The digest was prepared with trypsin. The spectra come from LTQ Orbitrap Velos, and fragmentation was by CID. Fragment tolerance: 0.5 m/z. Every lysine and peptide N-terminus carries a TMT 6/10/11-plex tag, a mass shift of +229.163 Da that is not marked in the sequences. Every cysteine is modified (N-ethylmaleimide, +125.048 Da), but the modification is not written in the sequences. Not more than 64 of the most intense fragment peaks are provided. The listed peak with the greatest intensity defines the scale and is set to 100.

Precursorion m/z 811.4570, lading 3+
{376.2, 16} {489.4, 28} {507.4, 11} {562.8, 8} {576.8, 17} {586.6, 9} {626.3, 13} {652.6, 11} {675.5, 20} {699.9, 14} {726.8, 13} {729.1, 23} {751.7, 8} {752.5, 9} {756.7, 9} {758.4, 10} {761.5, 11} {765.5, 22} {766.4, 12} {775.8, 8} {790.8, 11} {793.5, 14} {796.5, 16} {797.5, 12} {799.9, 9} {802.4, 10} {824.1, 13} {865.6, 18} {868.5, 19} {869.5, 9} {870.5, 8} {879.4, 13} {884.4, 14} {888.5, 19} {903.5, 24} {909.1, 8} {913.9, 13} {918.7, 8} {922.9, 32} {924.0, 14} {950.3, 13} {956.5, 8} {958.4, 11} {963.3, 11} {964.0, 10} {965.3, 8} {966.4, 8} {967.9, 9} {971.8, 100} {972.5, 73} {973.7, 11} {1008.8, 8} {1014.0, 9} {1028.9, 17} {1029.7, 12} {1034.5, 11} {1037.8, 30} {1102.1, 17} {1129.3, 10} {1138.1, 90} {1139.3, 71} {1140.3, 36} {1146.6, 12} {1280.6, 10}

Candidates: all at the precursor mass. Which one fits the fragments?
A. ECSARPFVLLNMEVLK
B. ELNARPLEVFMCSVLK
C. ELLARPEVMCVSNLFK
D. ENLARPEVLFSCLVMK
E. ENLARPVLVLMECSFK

B
How many b and y ions does each candidate match? 8 for A, 19 for B, 6 for C, 14 for D and 9 for E.

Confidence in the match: 99%
Assignments: 376.2 y1; 489.4 y2; 576.8 b8++; 626.3 b9++; 675.5 y4; 699.9 b10++; 765.5 b11++; 796.5 b5-NH3; 888.5 y12++; 903.5 y5; 922.9 b13++; 972.5 b14++; 1034.5 y6; 1037.8 y15++; 1280.6 y8